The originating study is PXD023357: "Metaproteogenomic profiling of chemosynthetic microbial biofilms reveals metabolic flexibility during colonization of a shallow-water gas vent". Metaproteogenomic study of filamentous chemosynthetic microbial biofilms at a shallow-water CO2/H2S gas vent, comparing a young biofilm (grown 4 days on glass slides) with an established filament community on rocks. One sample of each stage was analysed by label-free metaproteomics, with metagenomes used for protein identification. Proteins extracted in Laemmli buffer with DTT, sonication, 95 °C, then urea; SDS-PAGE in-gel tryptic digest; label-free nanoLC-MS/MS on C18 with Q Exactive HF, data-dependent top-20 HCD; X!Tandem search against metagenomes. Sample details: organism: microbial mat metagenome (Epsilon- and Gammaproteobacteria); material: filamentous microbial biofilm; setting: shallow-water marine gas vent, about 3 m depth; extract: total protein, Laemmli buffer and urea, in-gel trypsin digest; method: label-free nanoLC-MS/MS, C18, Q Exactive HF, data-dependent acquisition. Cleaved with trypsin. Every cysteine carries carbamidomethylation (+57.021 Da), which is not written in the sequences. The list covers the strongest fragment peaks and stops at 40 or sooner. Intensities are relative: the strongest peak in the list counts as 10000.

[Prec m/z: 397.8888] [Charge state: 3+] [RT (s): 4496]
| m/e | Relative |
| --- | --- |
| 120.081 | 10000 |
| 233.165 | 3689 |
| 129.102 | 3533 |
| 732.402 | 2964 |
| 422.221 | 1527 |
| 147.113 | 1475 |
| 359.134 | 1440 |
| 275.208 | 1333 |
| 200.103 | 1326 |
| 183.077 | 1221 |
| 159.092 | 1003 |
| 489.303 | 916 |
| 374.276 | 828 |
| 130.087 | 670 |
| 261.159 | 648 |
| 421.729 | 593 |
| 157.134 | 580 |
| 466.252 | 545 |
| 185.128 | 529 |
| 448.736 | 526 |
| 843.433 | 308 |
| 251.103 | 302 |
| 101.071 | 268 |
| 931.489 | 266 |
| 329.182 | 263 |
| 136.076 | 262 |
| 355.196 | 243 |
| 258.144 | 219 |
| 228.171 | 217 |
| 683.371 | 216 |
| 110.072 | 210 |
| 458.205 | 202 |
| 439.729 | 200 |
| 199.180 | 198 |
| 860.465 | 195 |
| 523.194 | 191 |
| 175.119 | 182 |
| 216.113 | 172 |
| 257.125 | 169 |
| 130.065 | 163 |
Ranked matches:
* FIAQGWDVKK	50%
* FLAQGWDVKK	50%
The sequence fits with Ile and with Leu.
Labelled peaks (first sequence): 120.08 imm F | 233.17 a2 | 129.10 y1-H2O | 732.40 y6 | 422.22 y7-NH3²⁺ | 147.11 y1 | 359.13 internal GWD | 275.21 y2 | 200.10 internal AQ | 159.09 imm W | 489.30 y4 | 374.28 y3 | 130.09 y1-NH3 | 261.16 b2 | 421.73 y7-H2O²⁺ | 157.13 internal IA-CO | 466.25 y8²⁺ | 185.13 internal IA | 843.43 y7-NH3 | 101.07 imm Q | 228.17 internal VK | 458.21 internal GWDV | 860.47 y7 | 257.13 internal AQG